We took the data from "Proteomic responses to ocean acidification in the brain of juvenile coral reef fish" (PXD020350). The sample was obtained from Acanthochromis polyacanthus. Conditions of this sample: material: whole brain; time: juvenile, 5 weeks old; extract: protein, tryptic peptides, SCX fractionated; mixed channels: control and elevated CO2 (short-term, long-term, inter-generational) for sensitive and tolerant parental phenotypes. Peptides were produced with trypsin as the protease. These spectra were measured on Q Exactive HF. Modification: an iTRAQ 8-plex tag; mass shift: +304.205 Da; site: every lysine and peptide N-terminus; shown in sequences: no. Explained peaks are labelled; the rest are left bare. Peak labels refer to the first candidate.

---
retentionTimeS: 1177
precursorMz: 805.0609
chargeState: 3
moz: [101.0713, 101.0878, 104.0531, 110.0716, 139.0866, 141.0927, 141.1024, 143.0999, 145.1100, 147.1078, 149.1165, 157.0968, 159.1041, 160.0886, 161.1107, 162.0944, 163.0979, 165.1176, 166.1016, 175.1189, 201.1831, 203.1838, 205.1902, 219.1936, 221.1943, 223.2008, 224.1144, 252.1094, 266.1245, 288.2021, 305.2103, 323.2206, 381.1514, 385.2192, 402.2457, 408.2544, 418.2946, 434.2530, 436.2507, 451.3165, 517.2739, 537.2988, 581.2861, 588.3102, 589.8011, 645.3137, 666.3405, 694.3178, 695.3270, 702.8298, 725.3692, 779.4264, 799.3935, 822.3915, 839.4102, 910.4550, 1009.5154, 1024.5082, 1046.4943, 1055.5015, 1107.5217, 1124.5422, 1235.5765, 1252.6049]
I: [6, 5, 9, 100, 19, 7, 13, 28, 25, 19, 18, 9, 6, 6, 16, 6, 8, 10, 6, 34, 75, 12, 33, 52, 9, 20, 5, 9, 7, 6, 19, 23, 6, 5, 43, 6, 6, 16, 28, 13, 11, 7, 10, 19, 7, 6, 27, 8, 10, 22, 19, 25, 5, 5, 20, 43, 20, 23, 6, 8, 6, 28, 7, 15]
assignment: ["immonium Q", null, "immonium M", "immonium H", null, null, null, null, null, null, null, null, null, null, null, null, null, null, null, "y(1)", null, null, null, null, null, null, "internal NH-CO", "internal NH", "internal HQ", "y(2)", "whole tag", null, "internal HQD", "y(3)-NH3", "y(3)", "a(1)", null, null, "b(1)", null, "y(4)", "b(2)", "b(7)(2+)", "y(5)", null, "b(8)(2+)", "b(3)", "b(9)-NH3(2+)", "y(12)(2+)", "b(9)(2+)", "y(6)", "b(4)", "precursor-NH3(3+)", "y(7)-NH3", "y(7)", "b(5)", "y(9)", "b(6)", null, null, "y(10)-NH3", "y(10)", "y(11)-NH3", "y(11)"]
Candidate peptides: {"MTELMNHQDVANHADNIR": "near certain"}
Monoisotopic mass: 2412.1581 Da
Mass error: +1.1 ppm
Intensity explained: 56%
Backbone bonds with an ion: 16 of 17
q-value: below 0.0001
Protein match: Type-4 ice-structuring protein LS-12-like (A0A3Q1GK09)
Species: Acanthochromis polyacanthus